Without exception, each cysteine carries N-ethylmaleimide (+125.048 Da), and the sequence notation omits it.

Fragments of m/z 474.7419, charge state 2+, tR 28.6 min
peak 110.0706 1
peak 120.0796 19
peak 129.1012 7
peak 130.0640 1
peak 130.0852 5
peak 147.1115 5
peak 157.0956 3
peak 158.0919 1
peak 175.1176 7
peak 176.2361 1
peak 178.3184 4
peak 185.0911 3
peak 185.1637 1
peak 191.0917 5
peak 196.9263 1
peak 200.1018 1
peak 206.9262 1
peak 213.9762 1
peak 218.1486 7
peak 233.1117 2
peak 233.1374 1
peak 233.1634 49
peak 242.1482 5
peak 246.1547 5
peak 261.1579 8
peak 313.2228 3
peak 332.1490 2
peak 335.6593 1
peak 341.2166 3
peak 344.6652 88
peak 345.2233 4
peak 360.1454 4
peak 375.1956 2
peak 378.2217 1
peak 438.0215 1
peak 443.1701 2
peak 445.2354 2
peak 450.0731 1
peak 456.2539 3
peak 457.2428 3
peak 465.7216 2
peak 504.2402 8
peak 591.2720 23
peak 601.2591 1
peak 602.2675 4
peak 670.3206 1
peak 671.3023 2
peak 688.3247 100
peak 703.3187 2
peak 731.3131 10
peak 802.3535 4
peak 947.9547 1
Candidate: FIPSEEAR, 0.99
Mods: none; Molecular formula: C42H65N11O14; Calculated mass: 947.4712 Da; Share of listed intensity explained: 76%; Bonds covered: 6 of 7; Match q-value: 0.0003; Observed mass: 947.469 Da
Annotation: {"120.08": "F immonium", "157.10": "PS-28 internal", "158.09": "y1-17", "175.12": "y1", "185.09": "PS internal", "233.16": "a2", "246.15": "y2", "261.16": "b2", "335.66": "y6-18(2+)", "344.67": "y6(2+)", "375.20": "y3", "445.24": "b4", "504.24": "y4", "591.27": "y5", "670.32": "y6-18", "671.30": "y6-17", "688.32": "y6", "703.32": "b6"}

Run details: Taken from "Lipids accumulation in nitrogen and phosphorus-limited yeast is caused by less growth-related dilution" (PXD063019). The study's record names Yarrowia lipolytica and Rhodotorula toruloides. Sample details: strain: IFO0880; material: cells; method: label-free data-dependent acquisition, Orbitrap Fusion Lumos. The digesting enzyme was trypsin. Method used for fragmentation: HCD.